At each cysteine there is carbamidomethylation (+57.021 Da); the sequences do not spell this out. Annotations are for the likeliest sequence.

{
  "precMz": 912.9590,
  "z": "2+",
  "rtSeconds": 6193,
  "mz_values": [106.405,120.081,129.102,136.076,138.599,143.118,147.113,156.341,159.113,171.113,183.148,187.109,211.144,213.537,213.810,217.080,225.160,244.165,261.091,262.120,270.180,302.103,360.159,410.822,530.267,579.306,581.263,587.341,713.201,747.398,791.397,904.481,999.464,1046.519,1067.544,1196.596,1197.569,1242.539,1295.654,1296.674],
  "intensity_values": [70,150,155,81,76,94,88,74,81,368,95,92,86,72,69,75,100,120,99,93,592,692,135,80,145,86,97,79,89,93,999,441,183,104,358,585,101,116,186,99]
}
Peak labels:
147.113	y1
581.263	y5
791.397	y7
904.481	y8
1067.544	y9
1196.596	y10
1295.654	y11
171.113	b2
270.180	b3
530.267	b5
129.102	y1-18
143.118	a2
183.148	int(LP-28)
211.144	int(LP)
261.091	int(ME)
360.159	int(VME)
136.076	immonium Y
Suggested sequence: GIVMEVEYLPISSMEK (prob. 99%)
Mods: none
Calculated monoisotopic mass: 1823.9049 Da
Share of listed intensity explained: 62%
Bond coverage: 9 of 15
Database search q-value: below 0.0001
Species: Arabidopsis thaliana

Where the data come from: The sample is from Arabidopsis thaliana. The sample: strain: Columbia-0; genotype: wild type. Peptides were generated by digestion with trypsin. The measurements used Q Exactive HF as the mass spectrometer and HCD for fragmentation.